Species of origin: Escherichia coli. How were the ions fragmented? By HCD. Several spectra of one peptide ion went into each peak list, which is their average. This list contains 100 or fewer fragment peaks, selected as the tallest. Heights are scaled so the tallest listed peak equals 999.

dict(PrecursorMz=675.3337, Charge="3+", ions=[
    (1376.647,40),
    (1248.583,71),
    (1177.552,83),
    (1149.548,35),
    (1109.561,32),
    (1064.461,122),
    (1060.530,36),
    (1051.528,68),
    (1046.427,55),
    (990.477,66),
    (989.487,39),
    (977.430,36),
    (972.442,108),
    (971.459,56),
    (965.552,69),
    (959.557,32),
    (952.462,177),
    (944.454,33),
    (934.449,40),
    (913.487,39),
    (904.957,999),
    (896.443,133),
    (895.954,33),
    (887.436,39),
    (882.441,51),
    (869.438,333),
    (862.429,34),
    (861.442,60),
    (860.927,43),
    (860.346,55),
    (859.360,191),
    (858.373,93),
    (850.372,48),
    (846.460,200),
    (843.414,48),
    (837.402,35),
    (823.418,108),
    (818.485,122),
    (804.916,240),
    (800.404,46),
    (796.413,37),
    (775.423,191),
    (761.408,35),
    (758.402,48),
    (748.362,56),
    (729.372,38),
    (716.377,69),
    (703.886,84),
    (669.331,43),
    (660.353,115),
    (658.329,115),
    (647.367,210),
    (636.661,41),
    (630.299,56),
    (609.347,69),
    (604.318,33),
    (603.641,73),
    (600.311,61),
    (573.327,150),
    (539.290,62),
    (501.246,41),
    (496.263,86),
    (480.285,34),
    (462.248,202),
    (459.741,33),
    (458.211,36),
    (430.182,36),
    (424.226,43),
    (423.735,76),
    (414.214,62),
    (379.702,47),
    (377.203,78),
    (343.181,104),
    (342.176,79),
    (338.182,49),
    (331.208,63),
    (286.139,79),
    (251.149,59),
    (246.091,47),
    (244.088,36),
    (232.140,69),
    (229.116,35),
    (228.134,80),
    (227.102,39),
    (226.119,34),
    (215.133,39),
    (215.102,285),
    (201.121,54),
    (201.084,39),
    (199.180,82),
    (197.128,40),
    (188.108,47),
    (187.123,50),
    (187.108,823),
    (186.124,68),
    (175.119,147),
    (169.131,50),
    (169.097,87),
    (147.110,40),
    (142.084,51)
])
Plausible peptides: {"DVAESDRGFSLAQK(+58.01)MVGR": "confident"}
Mods: carboxymethylation on K14
Intensity explained: 26%
From protein: Aconitate hydratase B (acnB, P36683)
Taxon: Escherichia coli
Assignments: 175.119 y1+; 187.108 a2+; 188.108 a2+ isotope; 215.102 b2+; 232.140 y2+; 286.139 b3+; 331.208 y3+; 424.226 y7++; 462.248 y4+; 669.331 precursor-H2O+++; 860.927 y15-H2O++; 861.442 y15-H2O++ isotope; 896.443 y16-H2O++; 977.430 b9+; 1064.461 b10+; 1149.548 a11+; 1177.552 b11+; 1248.583 b12+; 1376.647 b13+